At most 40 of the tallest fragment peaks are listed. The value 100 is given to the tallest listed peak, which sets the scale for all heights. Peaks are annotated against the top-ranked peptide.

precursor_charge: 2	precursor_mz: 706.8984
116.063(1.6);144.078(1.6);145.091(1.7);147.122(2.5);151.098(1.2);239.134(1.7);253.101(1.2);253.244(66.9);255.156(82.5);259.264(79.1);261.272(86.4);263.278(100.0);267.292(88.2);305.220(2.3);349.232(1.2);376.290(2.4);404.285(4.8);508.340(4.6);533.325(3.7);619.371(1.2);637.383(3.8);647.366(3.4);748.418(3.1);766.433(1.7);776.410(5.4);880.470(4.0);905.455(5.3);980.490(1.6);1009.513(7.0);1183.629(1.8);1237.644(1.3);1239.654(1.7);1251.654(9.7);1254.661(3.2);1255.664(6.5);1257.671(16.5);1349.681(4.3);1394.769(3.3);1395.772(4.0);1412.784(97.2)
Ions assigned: y2 +GK[+304.2071] = 508.340, y3 +E = 637.383, y4 +E = 766.433, y5 +N = 880.470, y6 +E = 1009.513, b1 +[+304.2071]-V = 404.285, b2 +E = 533.325, b3 +N = 647.366, b4 +E = 776.410, b5 +E = 905.455, y4-18 = 748.418, a1 = 376.290, a3 = 619.371, parent = 1412.784
Call: [+304.2071]-VENEEGK[+304.2071], 0.90
PTMs: a TMTpro tag on the N-terminus and a TMTpro tag on K7
Precursor mass error: +1.3 ppm
Explained intensity: 21%
Measured neutral mass: 1411.782 Da
Residues the ladder does not order: G6-K7

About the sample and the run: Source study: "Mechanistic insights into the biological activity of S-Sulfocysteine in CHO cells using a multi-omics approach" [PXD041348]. Source species: Cricetulus griseus. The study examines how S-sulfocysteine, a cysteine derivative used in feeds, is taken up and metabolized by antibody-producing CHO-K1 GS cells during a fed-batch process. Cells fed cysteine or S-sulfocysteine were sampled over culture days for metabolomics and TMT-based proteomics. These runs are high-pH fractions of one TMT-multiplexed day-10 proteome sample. Conditions of this sample: run type: fraction series; strain: CHO-K1 GS; material: cells; extract: tryptic peptides, high pH reversed-phase fraction; fraction: fraction 1. Protease for the digest: trypsin. Recorded on timsTOF Pro.